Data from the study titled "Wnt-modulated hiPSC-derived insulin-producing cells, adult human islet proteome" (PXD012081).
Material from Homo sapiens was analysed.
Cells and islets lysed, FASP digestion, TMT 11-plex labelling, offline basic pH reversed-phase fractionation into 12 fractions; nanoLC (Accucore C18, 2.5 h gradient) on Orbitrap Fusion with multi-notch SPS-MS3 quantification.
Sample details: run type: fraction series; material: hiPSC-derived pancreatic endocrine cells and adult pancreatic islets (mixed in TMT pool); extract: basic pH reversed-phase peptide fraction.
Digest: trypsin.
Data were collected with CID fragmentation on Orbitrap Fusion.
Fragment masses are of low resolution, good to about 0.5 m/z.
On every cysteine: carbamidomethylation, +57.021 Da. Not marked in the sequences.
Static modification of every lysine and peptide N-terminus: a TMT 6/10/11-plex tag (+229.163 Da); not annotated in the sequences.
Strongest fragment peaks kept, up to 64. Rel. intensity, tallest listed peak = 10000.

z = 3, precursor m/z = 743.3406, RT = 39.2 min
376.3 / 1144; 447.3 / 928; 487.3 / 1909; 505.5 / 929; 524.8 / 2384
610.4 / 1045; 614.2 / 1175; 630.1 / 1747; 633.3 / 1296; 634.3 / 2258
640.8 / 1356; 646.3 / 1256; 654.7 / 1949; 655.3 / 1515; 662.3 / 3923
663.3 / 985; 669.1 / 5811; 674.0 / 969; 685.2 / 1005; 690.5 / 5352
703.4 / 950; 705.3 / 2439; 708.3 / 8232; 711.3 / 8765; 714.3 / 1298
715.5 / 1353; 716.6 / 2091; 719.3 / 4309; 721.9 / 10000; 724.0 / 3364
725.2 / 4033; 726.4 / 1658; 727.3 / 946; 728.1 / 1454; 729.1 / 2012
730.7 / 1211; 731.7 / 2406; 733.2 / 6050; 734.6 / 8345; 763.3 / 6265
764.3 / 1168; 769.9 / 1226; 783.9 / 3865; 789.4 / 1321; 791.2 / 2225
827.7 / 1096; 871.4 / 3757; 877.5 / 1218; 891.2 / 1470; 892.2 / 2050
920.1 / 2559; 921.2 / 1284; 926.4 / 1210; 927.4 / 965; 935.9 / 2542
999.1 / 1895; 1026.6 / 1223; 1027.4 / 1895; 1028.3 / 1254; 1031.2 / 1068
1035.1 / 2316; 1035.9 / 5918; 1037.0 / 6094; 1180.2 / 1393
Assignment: QEFEERMEEESQSQGR
Assignment confidence: high, 99%
Lower-ranked matches: n/a
Molecular formula: C87[13C]4H143N26[15N]O36S; Calculated monoisotopic mass: 2227.0014 Da; Precursor error: -0.7 ppm; Bonds covered: 12 of 15; Protein: Structural maintenance of chromosomes protein 1A (SMC1A, Q14683); Taxon: Homo sapiens; Observed mass: 2227.000 Da; Residues the ladder does not order: R6-E8, S13-Q14
Ions assigned: 447.3 -> y4, 662.3 -> y6, 791.2 -> y7, 920.1 -> y8, 669.1 -> y11(2+), 733.2 -> y12(2+), 871.4 -> y14(2+), 935.9 -> y15(2+), 487.3 -> b2, 634.3 -> b3, 763.3 -> b4, 892.2 -> b5, 654.7 -> b8(2+), 719.3 -> b9(2+), 783.9 -> b10(2+), 827.7 -> b11(2+), 891.2 -> b12(2+), 999.1 -> b14(2+), 1027.4 -> b15(2+), 663.3 -> y6 13C, 764.3 -> b4 13C, 921.2 -> y8 13C